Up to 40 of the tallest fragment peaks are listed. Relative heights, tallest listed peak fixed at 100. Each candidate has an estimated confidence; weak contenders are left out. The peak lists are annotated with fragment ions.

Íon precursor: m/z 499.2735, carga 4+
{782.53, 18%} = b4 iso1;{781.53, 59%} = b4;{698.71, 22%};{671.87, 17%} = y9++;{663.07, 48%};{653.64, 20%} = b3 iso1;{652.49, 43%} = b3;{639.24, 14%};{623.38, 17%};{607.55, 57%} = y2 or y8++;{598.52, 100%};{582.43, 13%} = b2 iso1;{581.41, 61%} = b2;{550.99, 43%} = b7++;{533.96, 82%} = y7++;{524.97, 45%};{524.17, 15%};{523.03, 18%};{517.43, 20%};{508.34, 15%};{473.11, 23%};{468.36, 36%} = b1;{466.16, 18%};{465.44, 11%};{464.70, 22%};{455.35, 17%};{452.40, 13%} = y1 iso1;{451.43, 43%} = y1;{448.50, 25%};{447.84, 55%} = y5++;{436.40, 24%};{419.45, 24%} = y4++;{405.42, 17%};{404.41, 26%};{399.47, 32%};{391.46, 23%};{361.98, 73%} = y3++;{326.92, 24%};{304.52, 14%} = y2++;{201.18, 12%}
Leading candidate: (itraq8)-YLAEFATGN(deam)DRK(itraq8)
Estimated confidence: fairly high
Modifications: an iTRAQ 8-plex tag on the N-terminus, deamidation on N9 and an iTRAQ 8-plex tag on K12
Formula: C75[13C]14H140N22[15N]2O27
Error: -4.1 ppm
Intensity explained: 53%
Bond coverage: 10 of 11
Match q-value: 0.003
Source protein: 14-3-3 protein epsilon (Ywhae, P62260)
Measured neutral mass: 1993.065 Da

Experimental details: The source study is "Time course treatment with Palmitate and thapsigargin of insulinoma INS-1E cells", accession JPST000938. Sample origin: Rattus rattus. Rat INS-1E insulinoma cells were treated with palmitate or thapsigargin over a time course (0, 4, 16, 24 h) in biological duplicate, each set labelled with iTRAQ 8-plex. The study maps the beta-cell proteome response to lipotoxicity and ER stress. Recorded for this sample: material: INS-1E insulinoma cells; strain: INS-1E. Peptides were produced with trypsin as the protease. Peptides were fragmented with CID and the spectra were recorded on LTQ Orbitrap Velos. Fragments were measured at unit resolution, so match them within 0.5 m/z.